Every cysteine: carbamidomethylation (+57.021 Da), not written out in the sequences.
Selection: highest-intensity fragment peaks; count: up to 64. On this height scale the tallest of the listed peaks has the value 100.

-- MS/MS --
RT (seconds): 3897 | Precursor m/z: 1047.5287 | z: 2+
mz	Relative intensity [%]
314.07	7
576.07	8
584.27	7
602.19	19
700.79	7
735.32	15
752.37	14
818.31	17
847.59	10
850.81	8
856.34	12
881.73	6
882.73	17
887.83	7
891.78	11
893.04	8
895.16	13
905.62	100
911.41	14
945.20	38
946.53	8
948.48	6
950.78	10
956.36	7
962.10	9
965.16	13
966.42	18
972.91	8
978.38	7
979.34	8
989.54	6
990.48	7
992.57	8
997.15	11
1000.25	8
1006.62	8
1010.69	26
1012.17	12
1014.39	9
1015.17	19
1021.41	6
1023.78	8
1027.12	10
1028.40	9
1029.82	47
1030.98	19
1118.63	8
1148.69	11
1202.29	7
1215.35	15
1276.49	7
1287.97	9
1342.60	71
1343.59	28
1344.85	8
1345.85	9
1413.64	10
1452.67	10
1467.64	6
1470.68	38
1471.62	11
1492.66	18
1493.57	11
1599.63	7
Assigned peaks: 905.62 [y17++], 1342.60 [y12+], 1470.68 [y14+], 1343.59 [y12+ M+1], 602.19 [y5+], 1492.66 [b15+], 818.31 [y7+], 735.32 [b8-NH3+], 752.37 [b8+], 1471.62 [y14+ M+1], 1493.57 [b15+ M+1], 1148.69 [b12+], 1413.64 [y13+], 1452.67 [y14-H2O+], 962.10 [y18++], 1028.40 [y9-NH3+], 946.53 [y8+], 584.27 [y5-H2O+], 1599.63 [y15+]
Best match: GNLPLEGAPTVVQSEPWDGK
How sure: 99%
Mods: none
Error: -0.0 ppm
Share of listed intensity explained: 44%
Bonds covered: 9 of 19
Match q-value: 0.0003
Neutral mass: 2093.043 Da
Residues whose order the peaks leave open: G1-N2, P4-L5, P9-V12, S14-E15, P16-K20

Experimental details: Protease: trypsin. Fragmented using CID. Fragment masses are of low resolution, good to about 0.5 m/z.